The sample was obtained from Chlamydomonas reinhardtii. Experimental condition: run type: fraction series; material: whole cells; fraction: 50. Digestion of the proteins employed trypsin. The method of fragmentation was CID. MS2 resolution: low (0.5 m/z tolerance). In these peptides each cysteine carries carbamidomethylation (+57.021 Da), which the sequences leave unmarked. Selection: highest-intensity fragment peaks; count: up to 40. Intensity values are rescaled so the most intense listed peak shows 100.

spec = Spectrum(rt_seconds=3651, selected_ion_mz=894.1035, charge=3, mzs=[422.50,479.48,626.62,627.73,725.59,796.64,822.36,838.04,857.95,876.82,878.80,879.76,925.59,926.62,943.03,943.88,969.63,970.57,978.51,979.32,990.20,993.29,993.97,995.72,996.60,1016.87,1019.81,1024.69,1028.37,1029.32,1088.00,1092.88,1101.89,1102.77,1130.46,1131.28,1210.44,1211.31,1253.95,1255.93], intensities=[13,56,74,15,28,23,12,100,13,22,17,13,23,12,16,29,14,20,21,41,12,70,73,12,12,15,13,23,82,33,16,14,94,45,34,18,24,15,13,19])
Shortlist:
1. AVPGEDDKVDLQLDFLEAVFGCSR - good
Modified residues: only the fixed ones
Monoisotopic mass: 2679.2850 Da
Cleavages seen: 10 of 23
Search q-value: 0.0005
Organism: Chlamydomonas reinhardtii
Stretches of unproven order: A1-V2, P3-F15
Fragment assignments:
422.50 y3
479.48 y4
626.62 y5
627.73 y5 13C
725.59 y6
796.64 y7
822.36 b15^2+
876.82 y15-H2O^2+
878.80 b16^2+
925.59 y8
926.62 y8 13C
943.03 b17^2+
990.20 y17-H2O^2+
1028.37 b19^2+
1092.88 b20-H2O^2+
1101.89 b20^2+
1130.46 b21^2+
1210.44 b22^2+
1253.95 b23^2+
1255.93 y22^2+